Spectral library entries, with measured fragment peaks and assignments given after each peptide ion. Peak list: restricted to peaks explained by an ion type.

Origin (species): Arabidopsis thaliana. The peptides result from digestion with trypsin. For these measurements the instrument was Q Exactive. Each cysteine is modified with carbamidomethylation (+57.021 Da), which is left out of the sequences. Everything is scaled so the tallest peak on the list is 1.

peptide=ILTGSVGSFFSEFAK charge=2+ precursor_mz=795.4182
120.08, 0.33 <immonium F>
129.10, 0.17 <y_1-H2O>
130.09, 0.09 <y_1-NH3>
147.11, 0.17 <y_1>
159.08, 0.12 <internal TG>
159.11, 0.04 <internal SV-CO>
169.10, 0.03 <internal SV-H2O>
187.11, 0.03 <internal SV>
187.15, 0.04 <internal LT-CO>
197.13, 0.10 <internal LT-H2O>
199.18, 1.00 <a_2>
201.12, 0.04 <y_2-NH3>
215.14, 0.22 <internal LT>
218.15, 0.11 <y_2>
227.18, 0.59 <b_2>
228.10, 0.20 <internal TGS-H2O>
246.11, 0.16 <internal TGS>
254.15, 0.08 <internal LTG-H2O>
272.16, 0.04 <internal LTG>
328.22, 0.09 <b_3>
364.15, 0.04 <internal FSE>
365.22, 0.25 <y_3>
454.27, 0.04 <b_5-H2O>
494.27, 0.11 <y_4>
581.30, 0.29 <y_5>
673.32, 0.03 <y_13-H2O++>
728.37, 0.25 <y_6>
875.44, 0.19 <y_7>
962.47, 0.21 <y_8>
1001.47, 0.05 <y_9-H2O>
1019.49, 0.96 <y_9>
1118.55, 0.33 <y_10>
1205.59, 0.17 <y_11>
1262.61, 0.33 <y_12>
1345.65, 0.03 <y_13-H2O>
1363.66, 0.49 <y_13>
Posterior probability: 99%

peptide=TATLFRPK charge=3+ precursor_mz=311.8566
120.08, 0.20 <immonium F>
129.10, 0.14 <y_1-H2O>
130.09, 0.08 <y_1-NH3>
145.10, 0.56 <a_2>
147.11, 0.14 <y_1>
155.08, 0.04 <b_2-H2O>
173.09, 0.18 <b_2>
187.15, 0.70 <internal TL-CO>
197.13, 0.11 <internal TL-H2O>
215.14, 0.07 <internal TL>
226.15, 0.05 <y_2-H2O>
244.17, 0.16 <y_2>
274.17, 0.02 <y_4++>
304.18, 0.16 <internal FR>
330.71, 0.09 <y_5++>
381.23, 0.02 <y_6++>
383.24, 0.01 <y_3-NH3>
400.27, 0.13 <y_3>
407.75, 0.01 <y_7-H2O++>
417.26, 0.08 <internal LFR>
518.31, 0.02 <internal TLFR>
529.33, 0.03 <y_4-H2O>
530.31, 0.08 <y_4-NH3>
547.34, 1.00 <y_4>
643.39, 0.04 <y_5-NH3>
660.42, 0.41 <y_5>
761.47, 0.06 <y_6>
Posterior probability: 99%

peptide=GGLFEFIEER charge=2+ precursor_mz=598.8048
120.08, 0.84 <immonium F>
158.09, 0.03 <y_1-NH3>
175.12, 0.29 <y_1>
200.14, 0.03 <a_3>
228.13, 0.37 <b_3>
233.17, 0.18 <internal LF-CO>
243.13, 0.03 <internal IE>
249.12, 0.19 <internal FE-CO>
261.16, 0.08 <internal LF>
277.12, 0.25 <internal FE>
287.14, 0.04 <y_2-NH3>
304.16, 0.36 <y_2>
424.19, 0.03 <internal FEF>
433.21, 0.27 <y_3>
546.29, 0.29 <y_4>
693.36, 1.00 <y_5>
804.39, 0.21 <y_6-H2O>
822.40, 0.86 <y_6>
969.47, 0.61 <y_7>
Posterior probability: 99%

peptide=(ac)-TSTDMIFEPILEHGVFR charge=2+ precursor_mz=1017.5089
120.08, 0.46 <immonium F>
175.12, 0.20 <y_1>
183.15, 0.09 <internal PI-CO>
211.15, 0.08 <internal PI>
213.09, 0.09 <b_2-H2O>
215.14, 0.10 <internal LE-CO>
243.13, 0.05 <internal LE>
286.11, 0.05 <internal STD-H2O>
304.12, 0.20 <internal STD>
314.14, 0.07 <b_3-H2O>
429.16, 0.45 <b_4-H2O>
447.17, 0.91 <b_4>
478.28, 0.09 <y_4>
534.30, 0.08 <y_9++>
578.21, 0.36 <b_5>
615.34, 0.19 <y_5>
691.30, 0.10 <b_6>
744.39, 0.08 <y_6>
1067.61, 1.00 <y_9>
1196.64, 0.27 <y_10>
1343.72, 0.77 <y_11>
1456.81, 0.15 <y_12>
Posterior probability: 99%